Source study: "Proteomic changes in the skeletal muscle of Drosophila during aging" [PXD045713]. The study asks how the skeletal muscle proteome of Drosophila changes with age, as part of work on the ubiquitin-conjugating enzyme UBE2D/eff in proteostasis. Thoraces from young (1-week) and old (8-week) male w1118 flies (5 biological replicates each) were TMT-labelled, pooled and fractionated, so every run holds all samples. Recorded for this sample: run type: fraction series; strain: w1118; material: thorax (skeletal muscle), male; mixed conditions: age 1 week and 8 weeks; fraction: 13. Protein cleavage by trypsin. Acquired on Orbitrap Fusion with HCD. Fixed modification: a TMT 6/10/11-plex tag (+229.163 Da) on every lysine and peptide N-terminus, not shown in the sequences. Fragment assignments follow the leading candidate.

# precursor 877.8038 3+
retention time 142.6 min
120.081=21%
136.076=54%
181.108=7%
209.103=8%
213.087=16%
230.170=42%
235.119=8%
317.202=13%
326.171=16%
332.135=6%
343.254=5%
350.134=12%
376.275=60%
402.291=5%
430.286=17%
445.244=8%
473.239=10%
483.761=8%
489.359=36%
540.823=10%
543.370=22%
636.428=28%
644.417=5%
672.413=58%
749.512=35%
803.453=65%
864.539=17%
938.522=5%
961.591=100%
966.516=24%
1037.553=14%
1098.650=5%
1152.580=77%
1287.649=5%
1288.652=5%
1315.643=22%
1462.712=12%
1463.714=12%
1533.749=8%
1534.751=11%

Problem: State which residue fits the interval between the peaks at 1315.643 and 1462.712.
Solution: Observed 147.069, residue mass 147.068, matched to phenylalanine (F).

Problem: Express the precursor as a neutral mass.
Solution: Result 2630.390 Da; calc: (m/z − 1.00728) × 3.

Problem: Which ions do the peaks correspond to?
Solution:
120.08	imm(F)
136.08	imm(Y)
181.11	internal AH-CO
209.10	internal AH
213.09	internal PD
230.17	tag ion
235.12	internal HP
317.20	b1
326.17	internal PDL
350.13	internal YAD
376.28	y1
402.29	a2
430.29	b2
473.24	internal PDLF
489.36	y2
540.82	y7-H2O^2
543.37	b3
636.43	y3
644.42	a4
672.41	b4
749.51	y4
803.45	b5
864.54	y5
938.52	a6
961.59	y6
966.52	b6
1037.55	b7
1098.65	y7
1152.58	b8
1287.65	a9
1288.65	a9 iso1
1315.64	b9
1462.71	b10
1463.71	b10 iso1
1533.75	b11
1534.75	b11 iso1

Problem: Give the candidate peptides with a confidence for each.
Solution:
#1 SLLEMYADYFAHPDLFIK	high, 99%

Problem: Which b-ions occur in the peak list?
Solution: b1, b2, b3, b4, b5, b6, b7, b8, b9, b10 and b11.

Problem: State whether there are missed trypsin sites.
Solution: The peptide contains none.

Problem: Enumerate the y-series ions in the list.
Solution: y1, y2, y3, y4, y5, y6 and y7.